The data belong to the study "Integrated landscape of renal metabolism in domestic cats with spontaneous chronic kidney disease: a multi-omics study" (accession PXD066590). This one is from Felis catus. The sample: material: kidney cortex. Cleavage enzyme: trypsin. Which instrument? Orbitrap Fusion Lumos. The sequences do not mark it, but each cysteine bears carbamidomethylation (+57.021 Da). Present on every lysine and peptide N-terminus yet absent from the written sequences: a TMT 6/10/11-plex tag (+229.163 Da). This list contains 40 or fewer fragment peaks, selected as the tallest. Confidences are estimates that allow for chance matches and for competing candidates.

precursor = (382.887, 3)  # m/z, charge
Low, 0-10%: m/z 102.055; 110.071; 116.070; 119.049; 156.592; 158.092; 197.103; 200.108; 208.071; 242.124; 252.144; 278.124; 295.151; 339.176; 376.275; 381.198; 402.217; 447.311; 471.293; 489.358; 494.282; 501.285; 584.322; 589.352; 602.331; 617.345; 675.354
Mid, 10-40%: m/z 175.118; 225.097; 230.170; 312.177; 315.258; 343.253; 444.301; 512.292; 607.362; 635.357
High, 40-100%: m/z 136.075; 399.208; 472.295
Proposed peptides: {"LEYISHR": "near certain, 99%"}
Formula: C49[13C]4H84N13[15N]O14
Matched intensity: 91%
Bond coverage: 6 of 6
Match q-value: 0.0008
From protein: Endoribonuclease LACTB2 (LACTB2, A0ABI7W6X0)
Measured neutral mass: 1145.639 Da
Peptide ends: one end was not made by the enzyme
Matched peaks: y1 175.118, y2 312.177, y2++ 156.592, y3 399.208, y3++ 200.108, y4 512.292, y5 675.354, b1 343.253, b2 472.295, b3 635.357, y1-NH3 158.092, y2-NH3 295.151, y3-H2O 381.198, y4-H2O 494.282, b3-H2O 617.345, a1 315.258, a2 444.301, a3 607.362, int SH-CO 197.103, int SH 225.097, imm(E) 102.055, imm(H) 110.071, imm(Y) 136.075, tag ion 230.170